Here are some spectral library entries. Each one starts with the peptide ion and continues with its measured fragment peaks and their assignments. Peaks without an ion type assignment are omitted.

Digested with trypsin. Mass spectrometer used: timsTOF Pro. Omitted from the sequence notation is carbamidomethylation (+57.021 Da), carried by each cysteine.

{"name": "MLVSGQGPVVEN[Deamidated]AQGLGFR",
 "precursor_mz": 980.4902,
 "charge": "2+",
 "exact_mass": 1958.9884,
 "x": [863.425, 1091.534, 549.303, 869.451, 677.364, 245.130, 992.471, 968.524, 379.203, 616.307, 344.191, 1287.656, 413.220, 492.287, 598.296, 858.433, 971.496, 488.253, 808.903, 765.388],
 "I": [999, 751, 749, 595, 404, 351, 295, 291, 285, 276, 270, 263, 255, 250, 246, 240, 231, 223, 223, 218],
 "label": ["y8", "y10", "y5", "b9", "y6", "b2", "y9", "b10", "y3", "b6", "b3", "y12", "b4-H2O", "y4", "b6-H2O", "y17^2", "prec-H2O^2", "b5", "y16^2", "y15^2"]}
ID confidence: probable
Runners-up: MLVSGQGPVVENAQ[Deamidated]GLGFR, outside chance

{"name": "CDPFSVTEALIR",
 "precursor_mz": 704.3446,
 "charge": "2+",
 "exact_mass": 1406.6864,
 "x": [702.406, 566.816, 888.506, 1132.628, 801.472, 472.317, 373.114, 601.358, 688.270, 276.061, 607.207, 624.322, 520.178, 332.156, 695.836, 557.810, 1035.586, 401.279, 288.197, 695.340, 870.502, 589.204, 807.331, 258.048, 661.315, 706.273, 518.296],
 "I": [999, 828, 814, 502, 404, 286, 233, 212, 157, 130, 126, 94, 89, 88, 62, 56, 55, 54, 51, 47, 44, 41, 40, 31, 30, 30, 29],
 "label": ["y6", "y10^2", "y8", "y10", "y7", "y4", "b3", "y5", "b6-H2O", "b2", "b5", "y11^2", "b4", "int(PFS)", "prec-NH3^2", "y10-H2O^2", "y9", "y3", "y2", "prec-H2O^2", "y8-H2O", "b5-H2O", "b7", "b2-H2O", "int(PFSVTE)", "b6", "y9^2"]}
ID confidence: secure